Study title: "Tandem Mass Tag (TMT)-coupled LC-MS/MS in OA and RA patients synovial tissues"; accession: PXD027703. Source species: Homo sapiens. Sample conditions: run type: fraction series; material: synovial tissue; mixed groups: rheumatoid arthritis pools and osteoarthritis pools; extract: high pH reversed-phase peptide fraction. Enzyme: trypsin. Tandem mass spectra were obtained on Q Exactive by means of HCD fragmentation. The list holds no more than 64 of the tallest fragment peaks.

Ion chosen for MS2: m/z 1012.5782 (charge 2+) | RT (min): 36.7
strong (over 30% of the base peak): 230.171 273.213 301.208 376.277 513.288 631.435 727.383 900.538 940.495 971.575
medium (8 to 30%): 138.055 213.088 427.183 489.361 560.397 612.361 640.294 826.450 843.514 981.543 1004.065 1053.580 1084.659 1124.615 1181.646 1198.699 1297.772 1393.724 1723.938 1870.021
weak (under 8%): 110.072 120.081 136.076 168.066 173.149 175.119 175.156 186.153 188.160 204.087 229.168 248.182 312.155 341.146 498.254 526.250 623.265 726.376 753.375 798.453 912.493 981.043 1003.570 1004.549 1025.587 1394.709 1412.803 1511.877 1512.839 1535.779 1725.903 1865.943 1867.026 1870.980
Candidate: (tmt)-APDVDVNIAGPDAALK(tmt)
Probability: 0.99
Modified residues: a TMT 6/10/11-plex tag on the N-terminus and a TMT 6/10/11-plex tag on K16
Theoretical neutral mass: 2023.1356 Da
Taxon: Homo sapiens
Interpreted peaks: 230.171 is tag ion; 301.208 is b1; 727.383 is b5; 376.277 is y1; 513.288 is b3; 900.538 is y7; 631.435 is y4; 971.575 is y8; 940.495 is b7; 273.213 is a1; 489.361 is y2; 1053.580 is b8; 843.514 is y6; 1124.615 is b9; 427.183 is internal PDVD; 560.397 is y3; 1198.699 is y10; 826.450 is b6; 1297.772 is y11; 1723.938 is y15; 1084.659 is y9; 1181.646 is b10; 213.088 is internal PD; 1393.724 is b12; 612.361 is b4; 640.294 is internal PDVDVN; 1004.065 is precursor-NH3++; 1025.587 is a8; 526.250 is internal PDVDV; 1511.877 is y13; 1003.570 is precursor-H2O++; 1412.803 is y12; 1535.779 is b14; 312.155 is internal PDV; 341.146 is internal AGPD; 798.453 is a6